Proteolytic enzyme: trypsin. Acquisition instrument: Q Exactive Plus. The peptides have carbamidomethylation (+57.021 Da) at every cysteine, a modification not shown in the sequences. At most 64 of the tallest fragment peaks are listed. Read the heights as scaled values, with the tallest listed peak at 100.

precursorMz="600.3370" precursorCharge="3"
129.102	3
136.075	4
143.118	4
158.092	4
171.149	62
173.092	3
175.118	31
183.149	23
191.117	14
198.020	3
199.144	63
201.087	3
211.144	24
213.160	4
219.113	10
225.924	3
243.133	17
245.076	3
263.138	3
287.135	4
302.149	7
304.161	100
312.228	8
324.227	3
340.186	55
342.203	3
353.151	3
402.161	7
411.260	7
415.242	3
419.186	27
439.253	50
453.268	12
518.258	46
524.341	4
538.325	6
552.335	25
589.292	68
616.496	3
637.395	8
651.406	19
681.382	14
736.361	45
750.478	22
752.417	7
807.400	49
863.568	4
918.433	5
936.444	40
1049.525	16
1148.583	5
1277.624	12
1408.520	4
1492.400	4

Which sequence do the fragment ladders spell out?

The 3+ precursor ion, m/z 600.3370, has neutral mass 1797.989 Da.

y ions read from the C-terminal end; the starting point is water plus a proton (19.018):
y1 175.118: +156.100 = R
y2 304.161: +129.043 = E
y3 419.186: +115.025 = D
y4 518.258: +99.072 = V
y5 589.292: +71.034 = A
y6 736.361: +147.069 = F
y7 807.400: +71.039 = A
y8 936.444: +129.044 = E
y9 1049.525: +113.081 = L/I
y10 1148.583: +99.058 = V
y11 1277.624: +129.041 = E
Final y -> MH+: 521.37 = unidentified residues

The b ions, taken from the N-terminus, build up from a proton (1.007):
b2 199.144: +198.137 = possibly V + V
b3 312.228: +113.084 = L/I
b? 651.406: +339.178 = unidentified residues
b? 750.478: +99.072 = V
b? 863.568: +113.090 = L/I

Joining the ladders at b 312.228 and y 1277.624: 210.15 = perhaps L/I + P (order unknown)

Sequence with mass gaps: {198.137}L{210.15}EVLEAFAVDER. L is written for L/I.

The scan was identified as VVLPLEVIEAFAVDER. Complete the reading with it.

Gap 198.137 -> VV (198.137)
Gap 210.15 -> PL (210.137)
Whole peptide: calculated 1797.988 Da, measured 1797.989.

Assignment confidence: near certain
Ions assigned:
ion	m/z
y1	175.118
y2	304.161
y3	419.186
y4	518.258
y5	589.292
y6	736.361
y7	807.400
y8	936.444
y9	1049.525
y10	1148.583
y11	1277.624
b2	199.144
b3	312.228
b6	651.406
b7	750.478
b8	863.568
y1-NH3	158.092
y2-NH3	287.135
y3-NH3	402.161
y8-H2O	918.433
a2	171.149
internal EA-CO	173.092
internal LP-CO	183.149
internal AF-CO	191.117
internal EA	201.087
internal LP	211.144
internal VL	213.160
internal AF	219.113
internal LE	243.133
internal DE	245.076
internal LPL	324.227
internal PLE	340.186
internal LEV	342.203
internal PLEV	439.253
internal LPLE	453.268
internal PLEVI	552.335
internal PLEVIE	681.382